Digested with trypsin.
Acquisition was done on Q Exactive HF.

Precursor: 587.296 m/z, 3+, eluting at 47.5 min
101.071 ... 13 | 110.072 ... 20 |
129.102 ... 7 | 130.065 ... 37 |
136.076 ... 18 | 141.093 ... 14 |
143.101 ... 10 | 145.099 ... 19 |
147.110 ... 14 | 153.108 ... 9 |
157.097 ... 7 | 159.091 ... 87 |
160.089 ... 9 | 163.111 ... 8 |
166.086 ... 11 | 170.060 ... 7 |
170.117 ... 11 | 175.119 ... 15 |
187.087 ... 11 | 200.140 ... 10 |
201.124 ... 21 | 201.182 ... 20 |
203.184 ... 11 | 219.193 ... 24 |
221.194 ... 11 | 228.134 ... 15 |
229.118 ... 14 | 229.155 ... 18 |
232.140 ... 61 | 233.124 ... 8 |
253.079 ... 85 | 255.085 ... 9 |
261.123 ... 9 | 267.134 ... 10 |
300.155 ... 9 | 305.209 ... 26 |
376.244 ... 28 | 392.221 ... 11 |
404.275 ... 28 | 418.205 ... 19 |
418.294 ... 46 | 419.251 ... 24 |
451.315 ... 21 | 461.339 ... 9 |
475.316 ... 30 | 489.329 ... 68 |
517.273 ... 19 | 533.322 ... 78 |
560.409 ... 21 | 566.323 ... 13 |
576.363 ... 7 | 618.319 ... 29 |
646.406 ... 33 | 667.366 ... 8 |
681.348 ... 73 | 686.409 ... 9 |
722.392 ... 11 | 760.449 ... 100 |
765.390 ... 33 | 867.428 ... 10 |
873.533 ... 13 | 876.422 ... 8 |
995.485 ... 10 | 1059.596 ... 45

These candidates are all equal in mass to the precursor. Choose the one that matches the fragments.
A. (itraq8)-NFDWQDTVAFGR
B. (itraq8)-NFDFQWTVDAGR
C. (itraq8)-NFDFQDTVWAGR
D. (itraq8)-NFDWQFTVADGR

Option D, (itraq8)-NFDWQFTVADGR. b and y ions that find a matching peak: 8 for A, 8 for B, 5 for C and 11 for D.

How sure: secure, 99%
Fragment ions: 175.12 = y1, 232.14 = y2, 418.21 = y4, 517.27 = y5, 618.32 = y6, 765.39 = y7, 419.25 = b1, 566.32 = b2, 681.35 = b3, 867.43 = b4, 995.49 = b5, 876.42 = y8-NH3, 101.07 = immonium Q, 159.09 = immonium W